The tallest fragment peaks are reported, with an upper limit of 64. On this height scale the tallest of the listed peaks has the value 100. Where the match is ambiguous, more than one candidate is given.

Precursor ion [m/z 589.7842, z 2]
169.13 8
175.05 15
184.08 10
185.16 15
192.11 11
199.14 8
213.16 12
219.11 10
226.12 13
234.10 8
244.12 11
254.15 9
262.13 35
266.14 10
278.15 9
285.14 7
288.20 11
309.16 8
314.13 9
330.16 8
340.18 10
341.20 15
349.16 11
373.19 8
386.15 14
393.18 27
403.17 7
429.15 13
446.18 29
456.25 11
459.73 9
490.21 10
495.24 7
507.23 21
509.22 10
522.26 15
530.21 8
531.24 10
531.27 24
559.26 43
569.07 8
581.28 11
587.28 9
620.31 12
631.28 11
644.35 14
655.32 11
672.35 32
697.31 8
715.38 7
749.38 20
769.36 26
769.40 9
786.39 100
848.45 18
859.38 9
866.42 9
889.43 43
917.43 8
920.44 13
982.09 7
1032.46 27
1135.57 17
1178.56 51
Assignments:
y3 +MDK	393.18
y4 +N	507.23
y5 +L	620.31
b1 +(+43.01)-M	175.05
b3 +RD	446.18
b4 +I	559.26
b5 +L	672.35
b6 +N	786.39
b7 +M	917.43
b8 +D	1032.46
y6-H2O	715.38
b2-NH3	314.13
b3-NH3	429.15
b5-NH3	655.32
b6-NH3	769.36
a5	644.35
prec-NH3^2	581.28
prec	1178.56
int. DILN	456.25
Sequence: (+43.01)-MRDILNMDK (prob. 0.85)
Elemental formula: C47H83N15O16S2 | Precursor error: -3.8 ppm | Matched intensity: 46% | Bond coverage: 7 of 8 | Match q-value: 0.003 | Protein: Carbamoyl-phosphate synthase [ammonia], mitochondrial (Cps1, P07756) | Location: 881-889

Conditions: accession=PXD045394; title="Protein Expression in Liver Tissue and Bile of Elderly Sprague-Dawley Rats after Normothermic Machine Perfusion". Sample: Rattus norvegicus. Sample conditions: strain: Sprague-Dawley; material: liver tissue. The digesting enzyme was trypsin. Instrument = impact II.